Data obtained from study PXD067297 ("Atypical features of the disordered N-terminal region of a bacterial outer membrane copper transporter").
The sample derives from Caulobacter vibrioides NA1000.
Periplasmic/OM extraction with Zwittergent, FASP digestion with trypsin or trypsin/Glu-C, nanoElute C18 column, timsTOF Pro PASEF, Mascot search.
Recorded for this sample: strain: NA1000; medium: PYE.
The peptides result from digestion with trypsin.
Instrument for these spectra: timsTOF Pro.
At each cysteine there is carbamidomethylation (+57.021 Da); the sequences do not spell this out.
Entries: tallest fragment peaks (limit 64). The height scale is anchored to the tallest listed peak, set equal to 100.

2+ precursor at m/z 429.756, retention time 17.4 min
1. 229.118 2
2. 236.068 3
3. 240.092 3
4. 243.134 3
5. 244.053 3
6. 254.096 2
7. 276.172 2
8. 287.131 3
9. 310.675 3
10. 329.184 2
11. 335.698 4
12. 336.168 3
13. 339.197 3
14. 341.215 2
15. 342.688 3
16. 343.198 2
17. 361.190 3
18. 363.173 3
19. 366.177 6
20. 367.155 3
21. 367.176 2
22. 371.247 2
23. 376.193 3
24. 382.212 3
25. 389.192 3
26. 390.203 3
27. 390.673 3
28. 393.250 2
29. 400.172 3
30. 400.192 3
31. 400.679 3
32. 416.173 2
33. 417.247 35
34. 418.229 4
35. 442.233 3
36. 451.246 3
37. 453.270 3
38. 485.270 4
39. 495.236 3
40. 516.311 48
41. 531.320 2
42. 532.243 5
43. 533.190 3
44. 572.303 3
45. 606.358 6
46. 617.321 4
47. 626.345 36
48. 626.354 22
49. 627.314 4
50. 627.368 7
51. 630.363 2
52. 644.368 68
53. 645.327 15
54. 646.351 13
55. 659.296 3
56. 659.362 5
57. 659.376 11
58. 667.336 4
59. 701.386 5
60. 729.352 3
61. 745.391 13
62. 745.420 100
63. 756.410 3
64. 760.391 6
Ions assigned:
243.134 → internal IE
287.131 → y2-NH3
329.184 → internal TQV
343.198 → b3
417.247 → y3
516.311 → y4
626.354 → y5-H2O
644.368 → y5
745.420 → y6
Interpretation: ITQVIER - 90%
Mods: none | Elemental formula: C37H67N11O12 | Theoretical neutral mass: 857.4971 Da | Matched intensity: 53% | Bond coverage: 4 of 6 | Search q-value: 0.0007 | Protein: Cation/multidrug efflux pump, AcrB family (acrB3, A0A0H3C7I8) | Residues: 62-68 | Species: Caulobacter vibrioides | Order not shown by the fragments: I5-R7